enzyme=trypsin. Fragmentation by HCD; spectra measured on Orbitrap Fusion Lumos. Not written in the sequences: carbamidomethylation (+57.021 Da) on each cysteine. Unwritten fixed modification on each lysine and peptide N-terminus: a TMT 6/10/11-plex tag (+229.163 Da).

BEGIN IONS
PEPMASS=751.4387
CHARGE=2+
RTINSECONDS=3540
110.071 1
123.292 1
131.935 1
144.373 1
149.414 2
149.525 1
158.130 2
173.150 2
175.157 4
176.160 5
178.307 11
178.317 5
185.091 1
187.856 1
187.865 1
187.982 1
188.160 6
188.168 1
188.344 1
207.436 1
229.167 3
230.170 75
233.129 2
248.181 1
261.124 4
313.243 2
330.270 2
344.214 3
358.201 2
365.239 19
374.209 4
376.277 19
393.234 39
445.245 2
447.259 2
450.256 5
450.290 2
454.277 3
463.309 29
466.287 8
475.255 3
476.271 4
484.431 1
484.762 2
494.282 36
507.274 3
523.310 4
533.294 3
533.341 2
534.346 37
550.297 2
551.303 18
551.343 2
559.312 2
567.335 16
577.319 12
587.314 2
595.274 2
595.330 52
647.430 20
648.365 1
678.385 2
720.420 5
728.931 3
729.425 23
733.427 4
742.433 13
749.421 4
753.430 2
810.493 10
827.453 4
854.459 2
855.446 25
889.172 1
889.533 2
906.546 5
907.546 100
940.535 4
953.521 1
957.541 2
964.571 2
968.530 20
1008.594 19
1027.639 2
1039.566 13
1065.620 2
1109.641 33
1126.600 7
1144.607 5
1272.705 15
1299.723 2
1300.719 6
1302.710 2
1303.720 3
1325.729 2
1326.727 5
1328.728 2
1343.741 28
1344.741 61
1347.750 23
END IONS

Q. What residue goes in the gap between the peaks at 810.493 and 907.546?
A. The spacing comes out at 97.053. That corresponds to proline (P), residue mass 97.053.

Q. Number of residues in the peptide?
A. A total of 9 residues.

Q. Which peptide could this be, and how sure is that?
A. YTTPYLASK
Est. probability: 0.99
Close rivals: none in contention

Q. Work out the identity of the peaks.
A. 907.55 = y6; 230.17 = tag ion; 595.33 = b3; 393.23 = b1; 534.35 = y3; 494.28 = b2; 1109.64 = y8; 463.31 = y2; 855.45 = b5; 647.43 = y4; 968.53 = b6; 1008.59 = y7; 365.24 = a1; 376.28 = y1; 567.34 = a3; 1039.57 = b7; 742.43 = parent-H2O(2+); 577.32 = b3-H2O; 810.49 = y5; 466.29 = a2; 1126.60 = b8; 940.54 = a6; 827.45 = a5; 261.12 = internal-PY; 374.21 = internal-PYL; 476.27 = b2-H2O; 475.26 = internal-TPYL; 454.28 = y6(2+); 233.13 = internal-PY-CO; 445.25 = internal-PYLA; 889.53 = y6-H2O